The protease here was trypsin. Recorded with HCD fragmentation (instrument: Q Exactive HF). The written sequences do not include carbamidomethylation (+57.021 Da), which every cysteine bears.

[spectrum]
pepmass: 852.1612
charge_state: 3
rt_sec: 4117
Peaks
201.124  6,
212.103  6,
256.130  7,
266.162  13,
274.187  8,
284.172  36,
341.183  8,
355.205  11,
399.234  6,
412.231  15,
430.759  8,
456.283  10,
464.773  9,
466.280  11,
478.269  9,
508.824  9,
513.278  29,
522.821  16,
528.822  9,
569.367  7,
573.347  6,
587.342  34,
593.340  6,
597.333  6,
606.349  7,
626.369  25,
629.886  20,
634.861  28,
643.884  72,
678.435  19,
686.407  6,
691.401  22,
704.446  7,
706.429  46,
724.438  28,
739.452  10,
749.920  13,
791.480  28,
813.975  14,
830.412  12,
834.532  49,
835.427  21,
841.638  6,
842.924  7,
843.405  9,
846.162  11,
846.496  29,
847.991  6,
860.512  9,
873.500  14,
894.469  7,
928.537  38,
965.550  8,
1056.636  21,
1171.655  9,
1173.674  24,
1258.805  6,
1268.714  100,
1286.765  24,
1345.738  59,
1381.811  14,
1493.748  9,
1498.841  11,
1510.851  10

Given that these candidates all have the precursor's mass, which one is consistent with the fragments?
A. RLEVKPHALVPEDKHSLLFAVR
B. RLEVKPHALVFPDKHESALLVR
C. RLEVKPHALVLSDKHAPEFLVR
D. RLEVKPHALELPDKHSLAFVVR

Select D (RLEVKPHALELPDKHSLAFVVR).

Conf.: 99%
Fragment annotation:
y2	274.187
y6	704.446
y7	791.480
y8	928.537
y8 2+	464.773
y9	1056.636
y9 2+	528.822
y10	1171.655
y11	1268.714
y11 2+	634.861
y12	1381.811
y12 2+	691.401
y13	1510.851
y15 2+	847.991
b3	399.234
b7	860.512
b7 2+	430.759
b8 2+	466.280
b9 2+	522.821
b10	1173.674
b10 2+	587.342
b11	1286.765
b11 2+	643.884
b13	1498.841
b13 2+	749.920
b14 2+	813.975
b6-NH3	706.429
b15-H2O 2+	873.500
precursor-H2O 3+	846.162
precursor-NH3 3+	846.496
internal SL	201.124
internal KH	266.162
internal PDK	341.183